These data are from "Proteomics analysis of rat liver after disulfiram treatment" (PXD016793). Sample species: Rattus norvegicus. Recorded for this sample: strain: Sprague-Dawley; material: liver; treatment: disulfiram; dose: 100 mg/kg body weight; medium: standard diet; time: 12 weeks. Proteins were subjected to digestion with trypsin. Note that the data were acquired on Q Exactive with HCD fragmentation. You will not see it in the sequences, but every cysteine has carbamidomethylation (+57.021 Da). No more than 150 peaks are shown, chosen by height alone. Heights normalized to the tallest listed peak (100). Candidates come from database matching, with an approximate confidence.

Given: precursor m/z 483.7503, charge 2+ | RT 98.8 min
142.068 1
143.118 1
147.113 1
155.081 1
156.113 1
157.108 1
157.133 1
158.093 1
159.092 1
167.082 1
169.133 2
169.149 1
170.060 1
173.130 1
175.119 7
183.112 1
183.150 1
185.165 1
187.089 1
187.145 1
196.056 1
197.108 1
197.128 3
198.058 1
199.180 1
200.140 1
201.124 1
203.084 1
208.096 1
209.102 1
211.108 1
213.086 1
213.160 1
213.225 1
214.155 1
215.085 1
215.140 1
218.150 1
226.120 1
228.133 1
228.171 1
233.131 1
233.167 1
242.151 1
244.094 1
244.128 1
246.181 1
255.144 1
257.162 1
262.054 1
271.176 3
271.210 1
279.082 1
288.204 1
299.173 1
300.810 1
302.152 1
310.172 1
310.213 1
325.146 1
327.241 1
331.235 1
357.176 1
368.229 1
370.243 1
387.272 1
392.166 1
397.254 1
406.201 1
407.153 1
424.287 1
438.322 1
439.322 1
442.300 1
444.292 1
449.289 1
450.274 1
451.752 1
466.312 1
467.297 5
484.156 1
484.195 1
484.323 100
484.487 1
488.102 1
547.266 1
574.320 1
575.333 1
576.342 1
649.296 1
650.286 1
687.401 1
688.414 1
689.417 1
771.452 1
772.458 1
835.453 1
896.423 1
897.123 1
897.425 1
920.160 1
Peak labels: y1 175.119; y3 387.272; y4 444.292; y5 575.333; y6 688.414; y7 835.453; b2 279.082; b3 392.166; y1-H2O 157.108; y1-NH3 158.093; y2-NH3 257.162; y3-NH3 370.243; y7-CH4SO 771.452; b2-CH4SO 215.085; precursor-CH4SO^2 451.752; internal-LMG 302.152; y5 iso1 576.342; y6 iso1 689.417; y7-CH4SO iso1 772.458
Peptide matches:
1) MM[Oxidation]LMGLVR - very likely
2) M[Oxidation]MLMGLVR - long shot
Calculated monoisotopic mass: 965.4861 Da | Precursor error: -0.0 ppm | Share of listed intensity explained: 8% | Bonds covered: 6 of 7 | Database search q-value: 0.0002
Likely also present: NKYQDILNEIAK (3+), giving y1 147.113; y2 218.150; y3 331.235; y5 574.320; b5 649.296; y6 687.401